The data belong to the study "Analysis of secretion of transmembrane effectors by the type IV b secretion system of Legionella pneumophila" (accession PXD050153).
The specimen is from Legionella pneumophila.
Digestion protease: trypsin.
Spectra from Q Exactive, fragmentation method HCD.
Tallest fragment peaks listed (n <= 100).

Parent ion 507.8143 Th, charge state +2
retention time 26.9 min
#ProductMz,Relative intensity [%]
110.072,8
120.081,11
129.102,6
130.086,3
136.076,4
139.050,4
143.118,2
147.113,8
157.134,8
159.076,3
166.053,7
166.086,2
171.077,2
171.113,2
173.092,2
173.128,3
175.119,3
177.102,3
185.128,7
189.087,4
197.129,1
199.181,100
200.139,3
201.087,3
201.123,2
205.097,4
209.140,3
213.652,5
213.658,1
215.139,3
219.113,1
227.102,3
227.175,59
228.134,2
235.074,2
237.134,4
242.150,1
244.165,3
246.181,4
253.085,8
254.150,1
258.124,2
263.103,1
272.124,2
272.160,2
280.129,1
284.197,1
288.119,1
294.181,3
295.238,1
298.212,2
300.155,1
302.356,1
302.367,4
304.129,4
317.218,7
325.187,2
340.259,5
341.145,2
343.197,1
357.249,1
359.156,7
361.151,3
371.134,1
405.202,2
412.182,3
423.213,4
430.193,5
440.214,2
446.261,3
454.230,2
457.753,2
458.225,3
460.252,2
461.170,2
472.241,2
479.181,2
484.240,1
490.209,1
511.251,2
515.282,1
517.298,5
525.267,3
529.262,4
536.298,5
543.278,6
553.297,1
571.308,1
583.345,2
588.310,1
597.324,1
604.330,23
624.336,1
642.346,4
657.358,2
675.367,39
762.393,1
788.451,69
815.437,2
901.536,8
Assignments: y_1 147.11; y_2 246.18; y_3 317.22; y_4 446.26; y_5 517.30; y_6 604.33; y_7 675.37; y_8 788.45; y_9 901.54; b_2 227.18; b_3 340.26; y_1-18 129.10; y_1-17 130.09; y_7-18 657.36; a_2 199.18; internal-AV-28 143.12; internal-LA-28 157.13; internal-AS 159.08; internal-AV 171.11; internal-AE-28 173.09; internal-LA 185.13; internal-AE 201.09; internal-LAS-18 254.15; internal-AEA 272.12; internal-LAS 272.16; internal-SAE 288.12; internal-LLA 298.21; internal-EAV 300.16; internal-LASA 343.20; internal-ASAE 359.16
Putative IDs:
1. LLLASAEAVK [0.99]
Chemical formula: C46H83N11O14 | Theoretical neutral mass: 1013.6121 Da | Matched intensity: 66% | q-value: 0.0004 | Order not fixed by the main ion series: none